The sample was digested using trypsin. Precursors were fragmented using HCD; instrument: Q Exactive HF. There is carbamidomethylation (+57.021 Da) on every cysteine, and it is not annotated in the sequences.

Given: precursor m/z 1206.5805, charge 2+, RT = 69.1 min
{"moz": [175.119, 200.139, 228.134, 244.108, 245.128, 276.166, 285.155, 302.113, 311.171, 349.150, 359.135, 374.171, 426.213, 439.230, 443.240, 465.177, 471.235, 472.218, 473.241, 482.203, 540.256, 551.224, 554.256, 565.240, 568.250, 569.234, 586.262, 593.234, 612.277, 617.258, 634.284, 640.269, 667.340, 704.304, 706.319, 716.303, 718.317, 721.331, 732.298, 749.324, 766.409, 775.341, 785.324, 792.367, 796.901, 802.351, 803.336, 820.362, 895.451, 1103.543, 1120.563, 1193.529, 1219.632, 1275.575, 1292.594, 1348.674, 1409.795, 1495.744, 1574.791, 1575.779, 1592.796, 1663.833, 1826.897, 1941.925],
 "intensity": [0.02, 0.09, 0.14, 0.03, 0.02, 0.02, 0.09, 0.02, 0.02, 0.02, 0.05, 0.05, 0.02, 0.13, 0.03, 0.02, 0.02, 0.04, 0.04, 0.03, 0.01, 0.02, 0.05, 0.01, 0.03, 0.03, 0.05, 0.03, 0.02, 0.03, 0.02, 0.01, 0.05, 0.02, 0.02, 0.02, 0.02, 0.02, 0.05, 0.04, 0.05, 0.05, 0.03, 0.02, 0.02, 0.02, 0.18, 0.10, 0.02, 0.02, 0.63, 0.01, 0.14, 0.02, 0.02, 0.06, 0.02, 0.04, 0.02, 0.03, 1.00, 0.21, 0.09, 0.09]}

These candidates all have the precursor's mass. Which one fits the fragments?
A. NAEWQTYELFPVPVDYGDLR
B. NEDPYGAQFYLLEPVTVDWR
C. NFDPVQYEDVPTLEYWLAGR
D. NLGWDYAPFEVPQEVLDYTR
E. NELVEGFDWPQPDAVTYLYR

Result: D, NLGWDYAPFEVPQEVLDYTR.

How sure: confident
Fragment annotation:
| m/z | ion |
|---|---|
| 1592.80 | y13 |
| 1120.56 | y9 |
| 1663.83 | y14 |
| 803.34 | b7-NH3 |
| 1219.63 | y10 |
| 228.13 | b2 |
| 439.23 | y3 |
| 820.36 | b7 |
| 1941.93 | y16 |
| 285.16 | b3 |
| 1826.90 | y15 |
| 200.14 | a2 |
| 1348.67 | y11 |
| 667.34 | y5 |
| 374.17 | internal PFE |
| 766.41 | y6 |
| 732.30 | b6-NH3 |
| 554.26 | y4 |
| 359.14 | internal GWD |
| 586.26 | b5 |
| 473.24 | internal PFEV |
| 749.32 | b6 |
| 1495.74 | y12 |
| 472.22 | internal LGWD |
| 569.23 | b5-NH3 |
| 244.11 | internal GW |
| 1575.78 | y13-NH3 |
| 568.25 | b5-H2O |
| 443.24 | a4 |
| 175.12 | y1 |
| 276.17 | y2 |
| 1292.59 | b11 |
| 802.35 | b7-H2O |
| 471.24 | b4 |
| 792.37 | a7 |
| 895.45 | y7 |
| 302.11 | internal WD |
| 721.33 | a6 |
| 796.90 | y13 2+ |
| 1574.79 | y13-H2O |
| 245.13 | internal PF |
| 465.18 | internal WDY |
| 1103.54 | y9-NH3 |
| 1275.58 | b11-NH3 |
| 1193.53 | b10 |